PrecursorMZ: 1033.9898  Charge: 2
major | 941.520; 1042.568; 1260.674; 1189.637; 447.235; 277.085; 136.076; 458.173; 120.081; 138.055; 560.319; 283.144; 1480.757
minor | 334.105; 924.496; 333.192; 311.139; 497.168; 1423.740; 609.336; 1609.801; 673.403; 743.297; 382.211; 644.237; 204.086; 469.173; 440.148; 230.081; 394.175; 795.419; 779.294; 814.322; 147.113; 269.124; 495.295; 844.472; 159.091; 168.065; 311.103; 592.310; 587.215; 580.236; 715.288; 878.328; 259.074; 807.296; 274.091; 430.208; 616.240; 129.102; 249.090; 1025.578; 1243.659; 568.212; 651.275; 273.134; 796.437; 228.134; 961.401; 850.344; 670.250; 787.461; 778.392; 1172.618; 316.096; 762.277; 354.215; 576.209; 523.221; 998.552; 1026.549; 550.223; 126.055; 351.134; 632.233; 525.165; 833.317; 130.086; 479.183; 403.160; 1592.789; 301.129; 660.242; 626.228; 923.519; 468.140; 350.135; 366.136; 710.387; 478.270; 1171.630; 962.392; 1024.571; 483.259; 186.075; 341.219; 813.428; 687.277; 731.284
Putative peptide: FYM(ox)EGYAFTPGNLLNWK
Chance of being right: 99%
Alternative assignments: -
Modified residues: oxidation on M3
Calculated monoisotopic mass: 2065.9608 Da
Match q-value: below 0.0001
Protein: Pentraxin family member (LOC127373085, A0A8C4HUZ1)
Location: 189-205
Organism: Dicentrarchus labrax
Residues whose order the peaks leave open: F1-Y2, G11-N12
Peak labels: 147.11 is y1, 333.19 is y2, 447.24 is y3, 560.32 is y4, 673.40 is y5, 844.47 is y7, 941.52 is y8, 1042.57 is y9, 1189.64 is y10, 1260.67 is y11, 1423.74 is y12, 1480.76 is y13, 1609.80 is y14, 311.14 is b2, 458.17 is b3, 587.22 is b4, 644.24 is b5, 807.30 is b6, 129.10 is y1-H2O, 130.09 is y1-NH3, 430.21 is y3-NH3, 924.50 is y8-NH3, 1171.63 is y10-H2O, 1172.62 is y10-NH3, 394.18 is b3-CH4SO, 523.22 is b4-CH4SO, 626.23 is b5-H2O, 283.14 is a2, 616.24 is a5, 228.13 is int. NL, 249.09 is int. M(ox)E-CO, 259.07 is int. M(ox)E-H2O, 269.12 is int. PGN, 273.13 is int. NW-CO, 277.09 is int. M(ox)E, 301.13 is int. NW, 311.10 is int. YM(ox), 316.10 is int. M(ox)EG-H2O, 334.11 is int. M(ox)EG, 341.22 is int. NLL, 350.14 is int. EGY, 382.21 is int. PGNL, 440.15 is int. YM(ox)E, 495.30 is int. PGNLL, 497.17 is int. YM(ox)EG, 609.34 is int. PGNLLN, 120.08 is F immonium, 136.08 is Y immonium, 159.09 is W immonium

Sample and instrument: Species sampled: Dicentrarchus labrax. The sample: material: blood serum. Proteolysis was carried out with trypsin. The mass spectrometer used for acquisition was Orbitrap Exploris 480.